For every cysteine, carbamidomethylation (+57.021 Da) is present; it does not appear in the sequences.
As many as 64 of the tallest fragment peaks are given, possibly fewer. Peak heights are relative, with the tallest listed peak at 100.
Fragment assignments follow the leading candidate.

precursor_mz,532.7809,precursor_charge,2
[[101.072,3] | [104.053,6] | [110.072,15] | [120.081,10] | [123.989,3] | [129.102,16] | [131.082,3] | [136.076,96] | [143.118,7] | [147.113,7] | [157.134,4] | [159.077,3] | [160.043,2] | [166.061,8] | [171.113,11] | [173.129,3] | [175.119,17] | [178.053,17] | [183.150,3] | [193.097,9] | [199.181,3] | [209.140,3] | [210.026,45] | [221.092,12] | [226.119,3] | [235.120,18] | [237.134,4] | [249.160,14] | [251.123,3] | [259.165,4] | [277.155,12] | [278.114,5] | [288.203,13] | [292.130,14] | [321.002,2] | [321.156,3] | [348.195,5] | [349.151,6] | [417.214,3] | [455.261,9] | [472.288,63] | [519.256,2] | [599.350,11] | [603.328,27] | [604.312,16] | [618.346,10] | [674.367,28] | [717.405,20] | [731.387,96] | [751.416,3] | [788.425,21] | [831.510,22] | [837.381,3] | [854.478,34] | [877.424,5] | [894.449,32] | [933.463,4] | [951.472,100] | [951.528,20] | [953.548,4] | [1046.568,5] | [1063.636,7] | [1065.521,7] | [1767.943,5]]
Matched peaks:
104.053: immonium M
136.076: immonium Y
143.118: a2
171.113: b2
175.119: y1
193.097: int GY-CO
221.092: int GY
278.114: int GYG
292.130: int YGA
349.151: int GYGA
455.261: y4-NH3
472.288: y4
603.328: y5
674.367: y6
731.387: y7
877.424: y8-NH3
894.449: y8
933.463: y9-H2O
951.472: y9
Candidate peptides:
  IGYGAMPLSR | 99%
Elemental formula: C47H77N13O13S
Calculated mass: 1063.5485 Da
Precursor error: -1.1 ppm
Explained intensity: 57%
Bond coverage: 7 of 9
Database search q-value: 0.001
Species: Acanthamoeba castellanii
Measured neutral mass: 1063.547 Da
Specificity: one end was not made by the enzyme

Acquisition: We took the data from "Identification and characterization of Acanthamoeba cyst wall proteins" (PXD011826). organism=Acanthamoeba castellanii str. Neff. Conditions of this sample: strain: Neff; material: purified mature cyst walls. Proteins were digested with trypsin.